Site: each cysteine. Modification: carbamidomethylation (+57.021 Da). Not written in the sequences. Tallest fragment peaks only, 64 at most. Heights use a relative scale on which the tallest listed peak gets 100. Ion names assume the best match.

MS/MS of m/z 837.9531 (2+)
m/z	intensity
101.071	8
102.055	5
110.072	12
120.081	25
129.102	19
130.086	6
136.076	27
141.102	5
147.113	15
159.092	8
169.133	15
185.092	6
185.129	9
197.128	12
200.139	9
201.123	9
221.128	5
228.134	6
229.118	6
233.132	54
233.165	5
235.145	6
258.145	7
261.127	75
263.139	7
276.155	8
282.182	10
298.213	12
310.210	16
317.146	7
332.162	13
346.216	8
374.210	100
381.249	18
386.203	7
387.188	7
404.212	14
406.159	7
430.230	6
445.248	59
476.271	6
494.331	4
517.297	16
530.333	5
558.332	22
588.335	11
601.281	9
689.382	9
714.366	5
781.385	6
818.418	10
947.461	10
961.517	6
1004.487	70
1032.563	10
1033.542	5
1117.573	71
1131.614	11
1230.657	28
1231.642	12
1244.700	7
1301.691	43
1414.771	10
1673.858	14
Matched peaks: y1 +K (147.113), y2 +E (276.155), y3 +Q (404.212), y4 +L (517.297), y5 +A (588.335), y6 +T (689.382), y7 +E (818.418), y8 +E (947.461), y9 +G (1004.487), y10 +I (1117.573), y11 +I (1230.657), y12 +A (1301.691), y13 +L (1414.771), b2 +M[Oxidation]L (261.127), b3 +L (374.210), b4 +A (445.248), b5 +I (558.332), y1-H2O (129.102), y1-NH3 (130.086), y2-H2O (258.145), y3-H2O (386.203), y3-NH3 (387.188), b2-CH4SO (197.128), b3-CH4SO (310.210), b4-CH4SO (381.249), b5-CH4SO (494.331), a2 (233.132), a3 (346.216), a5 (530.333), int(LA) (185.129), int(LLA) (298.213), imm Q (101.071), imm E (102.055)
Peptide: M[Oxidation]LLAIIGEETALQEK (prob. 99%)
Monoisotopic mass: 1673.8910 Da
Precursor error: +0.4 ppm
Cleavages seen: 13 of 14
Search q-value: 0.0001
Protein: Collagen alpha-6(VI) chain (col6a4a, A0AB32TBZ3)
Order not shown by the fragments: M1-L2

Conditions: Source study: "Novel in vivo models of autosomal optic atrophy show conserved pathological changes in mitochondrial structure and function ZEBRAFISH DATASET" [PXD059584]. Material from Danio rerio was analysed. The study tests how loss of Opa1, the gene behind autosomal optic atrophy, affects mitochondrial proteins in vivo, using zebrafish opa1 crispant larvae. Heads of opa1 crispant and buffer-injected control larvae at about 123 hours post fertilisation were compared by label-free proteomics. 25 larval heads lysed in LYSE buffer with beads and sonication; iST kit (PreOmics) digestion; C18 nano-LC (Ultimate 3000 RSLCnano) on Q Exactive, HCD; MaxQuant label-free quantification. Recorded for this sample: material: larval heads. For digestion, trypsin was used. Acquisition instrument: Q Exactive. Note that fragments of known charge are reported as if singly charged.